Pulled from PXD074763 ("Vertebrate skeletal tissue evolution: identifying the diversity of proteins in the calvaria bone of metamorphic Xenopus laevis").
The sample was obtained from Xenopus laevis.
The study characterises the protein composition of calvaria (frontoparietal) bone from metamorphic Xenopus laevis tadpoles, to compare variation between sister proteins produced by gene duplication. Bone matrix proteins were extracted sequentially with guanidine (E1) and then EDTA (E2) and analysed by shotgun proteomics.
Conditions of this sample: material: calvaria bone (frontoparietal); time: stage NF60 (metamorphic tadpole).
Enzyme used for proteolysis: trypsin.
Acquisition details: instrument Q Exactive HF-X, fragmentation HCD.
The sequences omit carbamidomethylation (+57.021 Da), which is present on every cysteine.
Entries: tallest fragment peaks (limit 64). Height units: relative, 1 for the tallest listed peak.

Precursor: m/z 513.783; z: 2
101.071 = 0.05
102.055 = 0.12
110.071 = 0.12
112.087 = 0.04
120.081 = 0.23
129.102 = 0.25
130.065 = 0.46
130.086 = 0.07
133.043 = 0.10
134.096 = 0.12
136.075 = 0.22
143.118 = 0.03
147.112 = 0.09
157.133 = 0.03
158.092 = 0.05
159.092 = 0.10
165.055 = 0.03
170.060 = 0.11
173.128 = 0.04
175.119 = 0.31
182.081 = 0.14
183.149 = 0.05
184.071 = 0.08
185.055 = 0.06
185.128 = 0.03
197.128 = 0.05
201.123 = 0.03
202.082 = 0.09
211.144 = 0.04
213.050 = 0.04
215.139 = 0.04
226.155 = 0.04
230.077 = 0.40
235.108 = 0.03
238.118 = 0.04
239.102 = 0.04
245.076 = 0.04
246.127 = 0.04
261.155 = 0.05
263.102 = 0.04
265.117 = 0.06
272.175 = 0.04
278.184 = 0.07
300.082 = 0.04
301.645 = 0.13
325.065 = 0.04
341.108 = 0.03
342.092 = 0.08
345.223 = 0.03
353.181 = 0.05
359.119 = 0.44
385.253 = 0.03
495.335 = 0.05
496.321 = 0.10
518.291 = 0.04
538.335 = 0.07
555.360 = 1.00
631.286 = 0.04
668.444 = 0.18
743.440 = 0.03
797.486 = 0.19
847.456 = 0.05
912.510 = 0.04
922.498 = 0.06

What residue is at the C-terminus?
Arginine (R)

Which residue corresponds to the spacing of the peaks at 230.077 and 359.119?
The gap amounts to 129.042; the matching residue is glutamate (E) at residue mass 129.043.

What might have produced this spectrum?
NDEIPLGLR
Confidence in the match: very strong, 99%

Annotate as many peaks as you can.
175.119 y1+
345.223 y3+
555.360 y5+
278.184 y5++
668.444 y6+
797.486 y7+
912.510 y8+
230.077 b2+
359.119 b3+
158.092 y1-NH3+
538.335 y5-NH3+
213.050 b2-NH3+
341.108 b3-H2O+
342.092 b3-NH3+
202.082 a2+
183.149 internal IP-CO
211.144 internal IP
245.076 internal DE
102.055 imm. E
112.087 imm. R-NH3

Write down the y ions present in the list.
y1, y3, y5, y6, y7 and y8.

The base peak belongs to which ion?
m/z 555.360 is assigned as y5+, that is, the last 5 residues (PLGLR), charge 1+.

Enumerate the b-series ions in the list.
b2 and b3.

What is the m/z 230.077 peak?
Peak at m/z 230.077, assigned b2+: the first 2 residues (ND), charge 1+.